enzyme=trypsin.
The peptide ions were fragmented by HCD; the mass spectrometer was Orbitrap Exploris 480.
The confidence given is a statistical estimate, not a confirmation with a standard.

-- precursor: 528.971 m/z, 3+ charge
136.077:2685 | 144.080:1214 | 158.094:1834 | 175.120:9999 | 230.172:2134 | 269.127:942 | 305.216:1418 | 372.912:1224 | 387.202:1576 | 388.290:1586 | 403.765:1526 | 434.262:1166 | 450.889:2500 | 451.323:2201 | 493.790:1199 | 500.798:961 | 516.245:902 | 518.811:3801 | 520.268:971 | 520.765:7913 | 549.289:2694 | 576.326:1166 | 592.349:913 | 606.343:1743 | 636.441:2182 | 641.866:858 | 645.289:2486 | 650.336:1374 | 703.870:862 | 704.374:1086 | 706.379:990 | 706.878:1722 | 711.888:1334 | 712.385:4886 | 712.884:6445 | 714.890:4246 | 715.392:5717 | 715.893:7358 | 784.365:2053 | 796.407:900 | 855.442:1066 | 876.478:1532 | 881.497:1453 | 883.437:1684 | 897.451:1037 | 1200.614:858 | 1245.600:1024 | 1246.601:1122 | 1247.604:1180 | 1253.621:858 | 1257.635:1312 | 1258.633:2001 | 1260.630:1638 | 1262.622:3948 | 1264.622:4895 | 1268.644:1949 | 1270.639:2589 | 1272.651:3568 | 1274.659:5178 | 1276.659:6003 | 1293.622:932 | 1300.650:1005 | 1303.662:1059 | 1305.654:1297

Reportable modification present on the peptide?
Yes. Modification list: a TMTpro tag on the N-terminus and a TMTpro tag on K5.

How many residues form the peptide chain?
It has 8 residues.

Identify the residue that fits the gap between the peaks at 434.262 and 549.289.
The match is aspartate (D): gap 115.027, residue mass 115.027.

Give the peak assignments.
[(175.120, "y1 +R"), (403.765, "y4++ +K[+304.2071]AQ"), (518.811, "y6++ +TE"), (576.326, "y7++ +D"), (434.262, "b1 +[+304.2071]-E"), (549.289, "b2 +D"), (650.336, "b3 +T"), (606.343, "b5++ +EK[+304.2071]"), (641.866, "b6++ +A"), (158.094, "y1-NH3"), (305.216, "tag ion")]

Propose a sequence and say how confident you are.
[+304.2071]-EDTEK[+304.2071]AQR [0.99]